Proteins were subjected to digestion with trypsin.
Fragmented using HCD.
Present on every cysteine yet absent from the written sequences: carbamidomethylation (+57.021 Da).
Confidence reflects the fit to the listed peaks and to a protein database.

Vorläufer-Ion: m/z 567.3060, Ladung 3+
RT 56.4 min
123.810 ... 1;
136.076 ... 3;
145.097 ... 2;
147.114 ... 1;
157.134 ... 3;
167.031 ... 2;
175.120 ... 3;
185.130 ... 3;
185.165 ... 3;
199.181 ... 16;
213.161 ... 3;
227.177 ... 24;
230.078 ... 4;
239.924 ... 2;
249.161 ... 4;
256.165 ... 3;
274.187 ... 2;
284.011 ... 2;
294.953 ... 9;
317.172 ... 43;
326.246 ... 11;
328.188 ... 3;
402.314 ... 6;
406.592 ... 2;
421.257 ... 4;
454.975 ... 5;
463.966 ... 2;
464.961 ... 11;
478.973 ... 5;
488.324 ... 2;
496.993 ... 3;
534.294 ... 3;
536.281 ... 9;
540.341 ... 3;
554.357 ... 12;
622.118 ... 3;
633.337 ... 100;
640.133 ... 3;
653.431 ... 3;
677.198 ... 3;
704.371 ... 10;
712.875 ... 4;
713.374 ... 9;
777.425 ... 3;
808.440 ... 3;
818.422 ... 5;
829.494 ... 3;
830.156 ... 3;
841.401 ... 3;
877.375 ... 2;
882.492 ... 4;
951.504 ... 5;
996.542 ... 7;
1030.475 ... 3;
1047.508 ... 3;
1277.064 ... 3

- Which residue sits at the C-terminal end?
  Arginine (R)

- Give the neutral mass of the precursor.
  1698.896 Da, from (m/z − 1.00728) × 3.

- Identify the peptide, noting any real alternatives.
  ILVLDVNDNAPDFVR (0.99)

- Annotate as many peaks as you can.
  y1+	175.12
y2+	274.19
y3+	421.26
y4+	536.28
y5+	633.34
y5++	317.17
y6+	704.37
y7+	818.42
b2+	227.18
b3+	326.25
b5+	554.36
b6+	653.43
b8+	882.49
b9+	996.54
y9-NH3+	1030.48
a2+	199.18
LV-CO internal	185.17
LV internal	213.16
ND internal	230.08
VLD internal	328.19

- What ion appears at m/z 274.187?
  m/z 274.187 is assigned as y2+, that is, the last 2 residues (VR), charge 1+.

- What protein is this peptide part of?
  Protocadherin beta-7 (PCDHB7, Q9Y5E2), residues 230 to 244.

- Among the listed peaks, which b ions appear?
  b2, b3, b5, b6, b8 and b9.